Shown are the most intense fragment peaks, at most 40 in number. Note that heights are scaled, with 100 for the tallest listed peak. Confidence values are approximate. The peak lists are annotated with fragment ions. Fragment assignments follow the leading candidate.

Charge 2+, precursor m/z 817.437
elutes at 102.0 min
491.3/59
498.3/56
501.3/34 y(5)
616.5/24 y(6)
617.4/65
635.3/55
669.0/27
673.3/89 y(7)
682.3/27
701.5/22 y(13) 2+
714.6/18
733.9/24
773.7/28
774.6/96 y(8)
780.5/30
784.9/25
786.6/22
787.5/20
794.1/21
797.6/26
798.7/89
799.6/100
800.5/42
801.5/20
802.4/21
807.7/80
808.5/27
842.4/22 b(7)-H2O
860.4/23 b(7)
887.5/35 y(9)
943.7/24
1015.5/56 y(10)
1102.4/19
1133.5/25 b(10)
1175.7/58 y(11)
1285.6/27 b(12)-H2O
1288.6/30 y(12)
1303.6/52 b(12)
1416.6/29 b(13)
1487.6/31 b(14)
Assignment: MTILC[Carbamidomethyl]QLTGDGILAK [0.99]
Modifications: carbamidomethylation on C5 | Formula: C70H124N18O22S2 | Matched intensity: 41% | Cleavages seen: 12 of 14 | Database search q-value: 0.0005 | Protein match: Protein SPA2 (SPA2, P23201) | Location: 1401-1415 | Taxon: Saccharomyces cerevisiae | Neutral mass: 1632.859 Da | Residues whose order the peaks leave open: M1-T2, G11-I12

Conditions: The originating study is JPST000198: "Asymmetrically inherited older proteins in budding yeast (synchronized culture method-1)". The specimen is from Saccharomyces cerevisiae. The study looks for older proteins that are asymmetrically kept by budding yeast mother cells during division. Cells were synchronized in G1 with alpha-factor mating pheromone, then grown through one cycle while newly made proteins were labelled with a stable isotope amino acid. Mother and daughter cells were then separated and analysed in three datasets, each split into fractions. Recorded for this sample: material: mother cells; treatment: alpha-factor synchronization; time: one cell cycle after G1 release; fraction: fraction 9. The digesting enzyme was trypsin. Instrument used: LTQ Orbitrap. Expect fragment mass errors of up to 0.5 m/z.